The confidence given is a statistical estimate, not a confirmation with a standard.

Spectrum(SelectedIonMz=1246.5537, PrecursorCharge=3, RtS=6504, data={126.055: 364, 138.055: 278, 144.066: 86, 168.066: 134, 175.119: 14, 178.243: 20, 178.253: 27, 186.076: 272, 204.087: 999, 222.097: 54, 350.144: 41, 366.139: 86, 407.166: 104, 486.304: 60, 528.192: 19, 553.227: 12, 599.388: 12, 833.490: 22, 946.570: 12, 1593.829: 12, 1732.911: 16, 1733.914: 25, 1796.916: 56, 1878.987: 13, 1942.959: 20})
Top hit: M[+15.9949]IENGSLSFLPTLR plus an N-glycan near 2143 Da; its composition is open, taking the precursor as the M+1 isotope peak, 90%
Assignments: 175.119 is y(1) | 486.304 is y(4) | 599.388 is y(5) | 833.490 is y(7) | 946.570 is y(8) | 138.055 is ox HexNAc fragment | 144.066 is ox HexNAc fragment | 168.066 is ox HexNAc-2H2O | 186.076 is ox HexNAc-H2O | 204.087 is ox HexNAc | 366.139 is ox HexHexNAc | 528.192 is ox Hex2HexNAc | 1593.829 is Y0 | 1796.916 is Y1 | 1942.959 is Y1+Fuc

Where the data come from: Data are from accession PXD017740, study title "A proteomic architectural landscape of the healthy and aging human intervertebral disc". Organism(s): Homo sapiens. Experimental condition: material: intervertebral disc; extract: 4M guanidine hydrochloride extract, tryptic peptides; fraction: high pH reversed-phase fraction 2. Digestion of the proteins employed trypsin. Acquired on Orbitrap Fusion Lumos with HCD.